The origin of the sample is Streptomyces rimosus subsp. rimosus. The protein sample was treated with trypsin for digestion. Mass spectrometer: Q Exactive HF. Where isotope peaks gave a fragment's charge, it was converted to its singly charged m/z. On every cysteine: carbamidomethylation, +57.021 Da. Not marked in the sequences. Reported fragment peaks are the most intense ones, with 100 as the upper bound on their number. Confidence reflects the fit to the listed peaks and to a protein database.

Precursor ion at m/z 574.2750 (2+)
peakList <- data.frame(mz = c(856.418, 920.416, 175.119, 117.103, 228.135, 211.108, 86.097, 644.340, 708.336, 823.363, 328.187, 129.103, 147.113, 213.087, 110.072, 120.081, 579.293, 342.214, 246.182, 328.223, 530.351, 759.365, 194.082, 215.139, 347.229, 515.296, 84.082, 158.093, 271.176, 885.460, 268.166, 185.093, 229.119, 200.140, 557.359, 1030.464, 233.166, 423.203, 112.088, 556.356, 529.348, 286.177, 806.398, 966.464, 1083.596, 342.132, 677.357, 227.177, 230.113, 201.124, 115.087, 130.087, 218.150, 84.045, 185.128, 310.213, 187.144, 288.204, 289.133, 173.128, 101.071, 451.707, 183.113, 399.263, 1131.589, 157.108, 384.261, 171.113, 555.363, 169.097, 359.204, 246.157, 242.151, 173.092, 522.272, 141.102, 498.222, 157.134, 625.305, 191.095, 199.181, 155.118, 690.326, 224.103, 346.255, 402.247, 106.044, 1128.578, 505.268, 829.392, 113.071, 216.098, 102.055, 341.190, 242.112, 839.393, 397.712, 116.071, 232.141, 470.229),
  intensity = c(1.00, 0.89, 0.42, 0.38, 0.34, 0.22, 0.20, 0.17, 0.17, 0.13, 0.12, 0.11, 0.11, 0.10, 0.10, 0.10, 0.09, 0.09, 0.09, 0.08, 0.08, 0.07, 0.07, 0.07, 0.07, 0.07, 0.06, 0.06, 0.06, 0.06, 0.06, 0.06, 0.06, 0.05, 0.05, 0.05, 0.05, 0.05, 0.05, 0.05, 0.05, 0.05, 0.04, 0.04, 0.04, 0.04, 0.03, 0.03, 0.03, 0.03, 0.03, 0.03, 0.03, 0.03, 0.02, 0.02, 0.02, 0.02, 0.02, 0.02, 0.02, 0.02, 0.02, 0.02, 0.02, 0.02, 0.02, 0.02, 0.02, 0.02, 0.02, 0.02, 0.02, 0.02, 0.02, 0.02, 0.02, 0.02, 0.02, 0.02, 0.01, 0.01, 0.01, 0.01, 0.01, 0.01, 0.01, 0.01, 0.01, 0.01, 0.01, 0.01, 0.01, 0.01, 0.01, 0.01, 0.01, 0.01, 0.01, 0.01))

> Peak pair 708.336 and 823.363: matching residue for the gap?
The gap amounts to 115.027; the matching residue is aspartate (D) at residue mass 115.027.

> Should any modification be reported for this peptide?
Yes, it is modified: oxidation on M9.

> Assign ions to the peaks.
imm. E-H2O 84.05, imm. Q 101.07, imm. E 102.06, imm. R-NH3 112.09, y1-H2O+ 157.11, y1-NH3+ 158.09, y1+ 175.12, a2+ 200.14, b2-NH3+ 211.11, b2+ 228.14, int. PDE 342.13, y3-CH4SO+ 359.20, y3+ 423.20, y8-H2O++ 451.71, int. PDEGV 498.22, y5-CH4SO+ 515.30, y4+ 522.27, y5+ 579.29, y6-CH4SO+ 644.34, y6-H2O+ 690.33, y6+ 708.34, y7-CH4SO+ 759.37, y7+ 823.36, y8-CH4SO+ 856.42, y8+ 920.42, y9-H2O+ 1030.46

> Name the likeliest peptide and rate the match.
VQPDEGVTM(+15.99)R
P(correct): 0.99